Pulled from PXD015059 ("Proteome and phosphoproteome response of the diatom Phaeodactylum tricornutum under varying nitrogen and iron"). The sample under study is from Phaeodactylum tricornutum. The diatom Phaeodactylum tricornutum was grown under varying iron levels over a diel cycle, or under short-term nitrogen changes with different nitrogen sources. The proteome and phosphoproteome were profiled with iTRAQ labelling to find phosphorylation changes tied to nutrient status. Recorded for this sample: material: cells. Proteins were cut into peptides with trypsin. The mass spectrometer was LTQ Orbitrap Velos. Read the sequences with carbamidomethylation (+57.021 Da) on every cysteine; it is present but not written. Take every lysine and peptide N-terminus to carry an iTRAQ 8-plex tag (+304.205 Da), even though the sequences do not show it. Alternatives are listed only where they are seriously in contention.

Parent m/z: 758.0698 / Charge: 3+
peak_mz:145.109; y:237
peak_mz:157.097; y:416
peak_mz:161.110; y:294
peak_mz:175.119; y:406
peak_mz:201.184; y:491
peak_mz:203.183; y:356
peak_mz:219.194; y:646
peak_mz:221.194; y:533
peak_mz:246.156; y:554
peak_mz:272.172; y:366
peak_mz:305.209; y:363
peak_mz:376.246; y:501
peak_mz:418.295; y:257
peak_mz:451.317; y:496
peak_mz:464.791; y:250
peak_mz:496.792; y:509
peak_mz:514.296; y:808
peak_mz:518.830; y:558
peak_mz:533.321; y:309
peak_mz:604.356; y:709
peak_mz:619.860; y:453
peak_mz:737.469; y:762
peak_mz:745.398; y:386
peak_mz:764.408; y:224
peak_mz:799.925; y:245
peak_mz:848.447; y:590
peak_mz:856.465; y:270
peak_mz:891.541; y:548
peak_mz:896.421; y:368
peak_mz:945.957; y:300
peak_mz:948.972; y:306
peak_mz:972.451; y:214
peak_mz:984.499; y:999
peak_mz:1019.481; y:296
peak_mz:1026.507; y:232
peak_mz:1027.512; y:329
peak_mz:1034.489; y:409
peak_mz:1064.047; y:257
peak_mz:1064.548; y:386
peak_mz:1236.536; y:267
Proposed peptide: AIKDSDSSDALWEAR, probability 98%
PTMs: only the fixed ones
Matched intensity: 29%
Bond coverage: 8 of 14
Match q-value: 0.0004
Protein match: Endoplasmic reticulum oxidoreductin 1 (PTTT1_LOCUS38371, A0A8J9X520)
Location: 191-205
Order not shown by the fragments: I2-D4, S5-D6, S7-D9, W12-E13
Peak annotations: 175.12 y1 | 246.16 y2 | 745.40 y6 | 1034.49 y9 | 1236.54 y11 | 948.97 y14++ | 376.25 b1 | 518.83 b4++ | 619.86 b6++ | 764.41 b9++ | 799.93 b10++ | 856.47 b11++ | 305.21 cleaved tag